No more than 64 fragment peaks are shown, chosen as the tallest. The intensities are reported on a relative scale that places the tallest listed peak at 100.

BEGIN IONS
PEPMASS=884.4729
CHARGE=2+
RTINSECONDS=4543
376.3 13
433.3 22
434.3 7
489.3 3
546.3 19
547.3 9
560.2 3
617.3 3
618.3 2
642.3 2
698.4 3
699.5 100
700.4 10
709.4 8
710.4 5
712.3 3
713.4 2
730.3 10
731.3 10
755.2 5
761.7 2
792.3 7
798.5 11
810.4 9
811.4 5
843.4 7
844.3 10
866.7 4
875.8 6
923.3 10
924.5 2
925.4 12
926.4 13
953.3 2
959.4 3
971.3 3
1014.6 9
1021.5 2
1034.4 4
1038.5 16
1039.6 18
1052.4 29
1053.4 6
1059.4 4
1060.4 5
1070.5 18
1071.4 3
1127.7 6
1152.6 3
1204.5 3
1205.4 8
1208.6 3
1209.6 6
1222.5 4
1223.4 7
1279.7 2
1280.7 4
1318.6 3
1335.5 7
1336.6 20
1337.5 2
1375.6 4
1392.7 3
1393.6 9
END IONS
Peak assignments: y1 (376.3); y2 (433.3); y2 13C (434.3); b4 (489.3); y3 (546.3); y3 13C (547.3); b5 (560.2); b6 (617.3); y4 (709.4); b7-H2O (712.3); b7 (730.3); y5-H2O (792.3); y5 (810.4); y5 13C (811.4); b8 (843.4); y6 (925.4); y7-NH3 (1021.5); y7 (1038.5); b10 (1059.4); b11-H2O (1204.5); y9 (1208.6); b11 (1222.5); y10 (1279.7); b12 (1335.5); b13 (1392.7)
Peptide call: DMLEAGILDTYLGK(tmt) - confident
Mods: a TMT 6/10/11-plex tag on K14 | Formula: C76[13C]4H131N16[15N]O25S | Monoisotopic mass: 1766.9327 Da | Mass error: -0.8 ppm | Explained intensity: 33% | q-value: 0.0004 | From protein: T-complex protein 1 subunit theta (CCT8, P50990) | Protein's organism: Homo sapiens

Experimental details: The biological material was derived from Homo sapiens. Biotin labelling of BioID2-DPR expressing HEK293T cells, streptavidin bead pull-down, on-bead trypsin digestion, C18 desalting, TMT labelling; 50 cm EASY-spray column, Orbitrap Fusion Lumos, MultiNotch MS3. Sample conditions: strain: HEK293T; material: cells; extract: streptavidin pull-down of biotinylated proteins; mixed conditions: BioID2 alone, BioID2-polyGP, -polyGA, -polyPA, -polyGR, -polyPR, pools. Protease: trypsin. Spectra were acquired by CID fragmentation; the instrument was Orbitrap Fusion Lumos. Fragment m/z values are accurate only to about 0.5.